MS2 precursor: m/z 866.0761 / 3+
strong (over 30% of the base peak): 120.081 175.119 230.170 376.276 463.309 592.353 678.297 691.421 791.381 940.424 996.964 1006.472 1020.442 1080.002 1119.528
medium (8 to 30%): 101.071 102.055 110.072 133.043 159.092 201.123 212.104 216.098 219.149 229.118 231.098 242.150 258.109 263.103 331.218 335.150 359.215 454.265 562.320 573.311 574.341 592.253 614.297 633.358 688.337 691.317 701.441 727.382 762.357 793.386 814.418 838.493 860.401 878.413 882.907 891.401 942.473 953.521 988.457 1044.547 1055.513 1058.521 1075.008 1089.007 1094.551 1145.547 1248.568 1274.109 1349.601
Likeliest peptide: (tmt)-M(ox)DADLSQLQTEVEEAVQEC(cam)R (confidence 99%)
Modifications: a TMT 6/10/11-plex tag on the N-terminus, oxidation on M1 and carbamidomethylation on C19 | Calculated mass: 2595.1995 Da | Precursor mass error: +2.7 ppm | Intensity explained: 37% | Bond coverage: 12 of 19 | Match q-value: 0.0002 | Protein's organism: Homo sapiens | Order not shown by the fragments: M1-D4, L8-Q9, T10-V12, Q17-E18
Fragment annotation: 101.071 [immonium Q] | 102.055 [immonium E] | 133.043 [immonium C(cam)] | 175.119 [y1] | 230.170 [tag ion] | 335.150 [y2] | 592.253 [y4] | 614.297 [b4-CH4SO] | 678.297 [b4] | 691.317 [y5] | 727.382 [b5-CH4SO] | 762.357 [y6] | 791.381 [b5] | 814.418 [b6-CH4SO] | 860.401 [p-NH3(3+)] | 878.413 [b6] | 891.401 [y7] | 942.473 [b7-CH4SO] | 988.457 [b7-H2O] | 1006.472 [b7] | 1020.442 [y8] | 1349.601 [y11]

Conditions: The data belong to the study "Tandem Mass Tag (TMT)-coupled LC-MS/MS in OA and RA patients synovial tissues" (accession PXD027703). Origin (species): Homo sapiens. The sample: run type: fraction series; material: synovial tissue; mixed groups: rheumatoid arthritis pools and osteoarthritis pools; extract: high pH reversed-phase peptide fraction. The peptides come from proteins digested with trypsin. MS2 spectra: HCD, acquired on Q Exactive.